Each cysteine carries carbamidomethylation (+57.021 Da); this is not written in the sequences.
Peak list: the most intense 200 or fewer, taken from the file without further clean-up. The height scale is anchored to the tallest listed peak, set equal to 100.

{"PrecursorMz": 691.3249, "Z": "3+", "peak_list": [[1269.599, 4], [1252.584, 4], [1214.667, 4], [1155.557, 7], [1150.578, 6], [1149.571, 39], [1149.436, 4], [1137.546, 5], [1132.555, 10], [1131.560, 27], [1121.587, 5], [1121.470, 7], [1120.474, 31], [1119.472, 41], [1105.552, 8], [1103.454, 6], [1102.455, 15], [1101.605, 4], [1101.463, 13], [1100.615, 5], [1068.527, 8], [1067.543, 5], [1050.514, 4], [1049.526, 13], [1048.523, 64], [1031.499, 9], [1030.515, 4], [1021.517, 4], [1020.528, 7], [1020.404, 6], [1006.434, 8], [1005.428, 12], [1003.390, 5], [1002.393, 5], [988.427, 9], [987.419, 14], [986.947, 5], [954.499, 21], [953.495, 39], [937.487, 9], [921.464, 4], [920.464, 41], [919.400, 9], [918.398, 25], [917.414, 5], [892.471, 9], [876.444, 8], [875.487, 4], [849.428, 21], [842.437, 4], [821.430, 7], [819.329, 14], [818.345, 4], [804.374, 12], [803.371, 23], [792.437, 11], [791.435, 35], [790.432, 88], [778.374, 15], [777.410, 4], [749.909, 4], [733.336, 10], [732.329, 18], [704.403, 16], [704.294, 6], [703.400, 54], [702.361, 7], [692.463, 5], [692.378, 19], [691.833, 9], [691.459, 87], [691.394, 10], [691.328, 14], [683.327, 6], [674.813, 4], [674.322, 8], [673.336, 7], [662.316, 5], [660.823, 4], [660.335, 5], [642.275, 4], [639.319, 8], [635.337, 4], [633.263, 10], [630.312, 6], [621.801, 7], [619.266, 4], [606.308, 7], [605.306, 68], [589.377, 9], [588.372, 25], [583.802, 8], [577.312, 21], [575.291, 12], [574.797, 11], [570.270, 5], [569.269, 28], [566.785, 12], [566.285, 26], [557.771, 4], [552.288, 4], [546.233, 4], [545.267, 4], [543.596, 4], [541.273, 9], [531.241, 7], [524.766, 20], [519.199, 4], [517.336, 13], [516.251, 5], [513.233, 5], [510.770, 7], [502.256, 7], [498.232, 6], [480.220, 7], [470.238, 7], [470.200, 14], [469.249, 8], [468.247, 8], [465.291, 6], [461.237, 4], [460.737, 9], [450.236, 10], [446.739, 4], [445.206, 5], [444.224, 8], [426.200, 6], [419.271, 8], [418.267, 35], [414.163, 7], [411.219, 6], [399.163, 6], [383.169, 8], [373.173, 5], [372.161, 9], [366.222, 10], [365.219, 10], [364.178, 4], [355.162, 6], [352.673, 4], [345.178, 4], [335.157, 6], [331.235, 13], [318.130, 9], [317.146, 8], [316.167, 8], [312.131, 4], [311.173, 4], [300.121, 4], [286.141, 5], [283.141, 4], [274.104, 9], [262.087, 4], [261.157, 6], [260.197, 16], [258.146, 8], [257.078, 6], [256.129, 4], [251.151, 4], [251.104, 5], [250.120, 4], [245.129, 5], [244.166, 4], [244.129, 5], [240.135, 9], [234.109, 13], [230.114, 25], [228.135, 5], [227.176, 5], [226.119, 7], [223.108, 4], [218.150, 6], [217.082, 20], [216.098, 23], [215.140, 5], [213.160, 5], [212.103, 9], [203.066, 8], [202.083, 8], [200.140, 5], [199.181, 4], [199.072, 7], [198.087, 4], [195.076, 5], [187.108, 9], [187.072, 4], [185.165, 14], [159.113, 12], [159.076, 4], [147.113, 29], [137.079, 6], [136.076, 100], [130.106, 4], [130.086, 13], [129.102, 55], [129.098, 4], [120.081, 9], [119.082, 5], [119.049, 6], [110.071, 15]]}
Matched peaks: {"147.113": "y1 +K", "260.197": "y2 +L", "331.235": "y3 +A", "418.267": "y4 +S", "517.336": "y5 +V", "588.372": "y6 +A", "703.400": "y7 +D", "790.432": "y8 +S", "953.495": "y9 +Y", "1067.543": "y10 +N", "1269.599": "y12 +N[Deamidated]S", "986.947": "y19++", "187.108": "b2 +VS", "498.232": "b5 +SSH", "569.269": "b6 +A", "732.329": "b7 +Y", "803.371": "b8 +A", "918.398": "b9 +N[Deamidated]", "1005.428": "b10 +S", "1119.472": "b11 +N", "129.102": "y1-H2O", "130.086": "y1-NH3", "468.247": "y9-H2O++", "1050.514": "y10-NH3", "1137.546": "y11-NH3", "256.129": "b3-H2O", "480.220": "b5-H2O", "987.419": "b10-H2O", "1101.463": "b11-H2O", "1102.455": "b11-NH3", "633.263": "b12-NH3++", "159.113": "a2", "470.238": "a5", "541.273": "a6", "691.328": "parent+++", "159.076": "SA internal", "187.072": "AN[Deamidated] internal", "202.083": "SN internal", "203.066": "N[Deamidated]S internal", "223.108": "YS-CO internal", "240.135": "AVS-H2O internal", "251.104": "YS internal", "258.146": "AVS internal", "274.104": "AN[Deamidated]S internal", "286.141": "DAV internal", "312.131": "SSH internal", "373.173": "SDAV internal", "383.169": "SSHA internal", "399.163": "SSSH internal", "110.071": "immonium H", "136.076": "immonium Y", "130.106": "y1-H2O iso1", "137.079": "immonium Y iso1", "419.271": "y4 iso1", "570.270": "b6 iso1", "589.377": "y6 iso1", "704.403": "y7 iso1", "733.336": "b7 iso1", "791.435": "y8 iso1", "792.437": "y8 iso2", "804.374": "b8 iso1", "919.400": "b9 iso1", "954.499": "y9 iso1", "988.427": "b10-H2O iso1", "1006.434": "b10 iso1", "1103.454": "b11-NH3 iso1", "1120.474": "b11 iso1", "1121.470": "b11 iso2"}
Ranking:
#1 VSSSHAYAN[Deamidated]SNYSDAVSALK (85%)
#2 VSSSHAYANSN[Deamidated]YSDAVSALK (10%)
Modified residues: deamidation on N9
Calculated mass: 2070.9494 Da
Error: +1.7 ppm
Matched intensity: 46%
Bonds covered: 17 of 19

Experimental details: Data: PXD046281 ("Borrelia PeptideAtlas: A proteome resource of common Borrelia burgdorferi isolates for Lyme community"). Sample from Borreliella burgdorferi.